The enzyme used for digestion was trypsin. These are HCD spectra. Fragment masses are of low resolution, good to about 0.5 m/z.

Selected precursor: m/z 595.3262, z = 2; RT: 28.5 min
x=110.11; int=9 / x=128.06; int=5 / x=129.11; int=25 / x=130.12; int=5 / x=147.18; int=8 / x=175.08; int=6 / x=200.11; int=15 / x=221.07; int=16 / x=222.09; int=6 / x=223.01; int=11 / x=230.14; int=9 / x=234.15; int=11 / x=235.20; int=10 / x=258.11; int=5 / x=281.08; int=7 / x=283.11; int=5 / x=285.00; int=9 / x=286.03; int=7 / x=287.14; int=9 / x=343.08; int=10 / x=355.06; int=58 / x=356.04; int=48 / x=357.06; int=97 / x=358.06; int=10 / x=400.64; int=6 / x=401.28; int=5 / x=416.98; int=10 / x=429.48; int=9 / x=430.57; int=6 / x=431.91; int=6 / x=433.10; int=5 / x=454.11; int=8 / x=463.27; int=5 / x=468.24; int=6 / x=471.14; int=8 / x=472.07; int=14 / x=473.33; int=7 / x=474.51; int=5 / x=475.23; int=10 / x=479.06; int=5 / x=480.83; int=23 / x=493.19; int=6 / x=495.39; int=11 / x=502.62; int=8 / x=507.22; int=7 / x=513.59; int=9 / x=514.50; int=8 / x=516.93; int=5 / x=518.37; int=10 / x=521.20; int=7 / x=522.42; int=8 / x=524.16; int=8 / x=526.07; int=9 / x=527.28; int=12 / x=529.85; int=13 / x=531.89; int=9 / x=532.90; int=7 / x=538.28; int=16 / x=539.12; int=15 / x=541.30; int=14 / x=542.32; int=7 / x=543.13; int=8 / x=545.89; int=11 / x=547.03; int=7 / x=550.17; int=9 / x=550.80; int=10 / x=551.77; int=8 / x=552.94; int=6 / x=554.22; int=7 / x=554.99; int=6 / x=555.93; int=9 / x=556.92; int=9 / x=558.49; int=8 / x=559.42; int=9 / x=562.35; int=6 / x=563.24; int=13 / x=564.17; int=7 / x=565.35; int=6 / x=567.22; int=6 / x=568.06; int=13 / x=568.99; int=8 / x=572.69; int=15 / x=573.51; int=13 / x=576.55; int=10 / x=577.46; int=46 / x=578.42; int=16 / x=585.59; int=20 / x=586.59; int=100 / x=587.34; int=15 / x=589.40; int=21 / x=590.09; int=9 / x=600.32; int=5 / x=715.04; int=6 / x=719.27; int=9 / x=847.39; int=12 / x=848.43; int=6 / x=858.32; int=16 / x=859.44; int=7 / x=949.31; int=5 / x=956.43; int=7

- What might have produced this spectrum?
  NDLKEDKISK
Estimated confidence: confident
Also possible: none

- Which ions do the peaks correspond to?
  [(129.11, "y1-H2O+"), (147.18, "y1+"), (230.14, "b2+"), (234.15, "y2+"), (343.08, "b3+"), (454.11, "b4-NH3+"), (471.14, "b4+"), (475.23, "y4+"), (480.83, "y8++"), (538.28, "y9++"), (586.59, "precursor-H2O++"), (600.32, "b5+"), (719.27, "y6+"), (847.39, "y7+"), (848.43, "y7+ iso1"), (956.43, "b8+")]

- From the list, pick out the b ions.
  b2, b3, b4, b5 and b8.

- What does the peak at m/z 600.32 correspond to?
  For m/z 600.32, the assignment is b5+: the first 5 residues (NDLKE), charge 1+.